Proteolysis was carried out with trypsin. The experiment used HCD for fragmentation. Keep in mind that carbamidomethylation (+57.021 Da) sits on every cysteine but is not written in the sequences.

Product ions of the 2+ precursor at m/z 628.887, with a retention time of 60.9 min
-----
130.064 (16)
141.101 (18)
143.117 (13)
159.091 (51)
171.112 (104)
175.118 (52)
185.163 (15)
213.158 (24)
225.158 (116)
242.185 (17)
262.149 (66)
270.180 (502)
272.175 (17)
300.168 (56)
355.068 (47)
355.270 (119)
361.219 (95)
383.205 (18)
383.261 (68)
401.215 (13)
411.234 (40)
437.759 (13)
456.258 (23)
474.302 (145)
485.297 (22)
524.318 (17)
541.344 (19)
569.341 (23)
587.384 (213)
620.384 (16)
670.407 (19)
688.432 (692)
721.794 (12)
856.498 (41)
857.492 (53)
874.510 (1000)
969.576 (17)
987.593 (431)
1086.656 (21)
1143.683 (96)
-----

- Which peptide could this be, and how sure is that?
  #1 LGVLWTLLVSR - secure

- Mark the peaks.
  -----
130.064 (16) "unassigned"
141.101 (18) "unassigned"
143.117 (13) "a2"
159.091 (51) "Imm-W"
171.112 (104) "b2"
175.118 (52) "y1"
185.163 (15) "int. VL-CO"
213.158 (24) "int. VL"
225.158 (116) "unassigned"
242.185 (17) "a3"
262.149 (66) "y2"
270.180 (502) "b3"
272.175 (17) "int. LW-CO"
300.168 (56) "int. LW"
355.068 (47) "unassigned"
355.270 (119) "a4"
361.219 (95) "y3"
383.205 (18) "int. LWT-H2O"
383.261 (68) "b4"
401.215 (13) "int. LWT"
411.234 (40) "unassigned"
437.759 (13) "y7^2+"
456.258 (23) "int. GVLW"
474.302 (145) "y4"
485.297 (22) "y8-H2O^2+"
524.318 (17) "unassigned"
541.344 (19) "a5"
569.341 (23) "b5"
587.384 (213) "y5"
620.384 (16) "unassigned"
670.407 (19) "unassigned"
688.432 (692) "y6"
721.794 (12) "unassigned"
856.498 (41) "y7-H2O"
857.492 (53) "unassigned"
874.510 (1000) "y7"
969.576 (17) "y8-H2O"
987.593 (431) "y8"
1086.656 (21) "y9"
1143.683 (96) "y10"
-----

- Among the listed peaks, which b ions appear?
  b2, b3, b4 and b5.

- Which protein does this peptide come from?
  Growth hormone-regulated TBC protein 1 (GRTP1, Q5TC63), residues 222 to 232.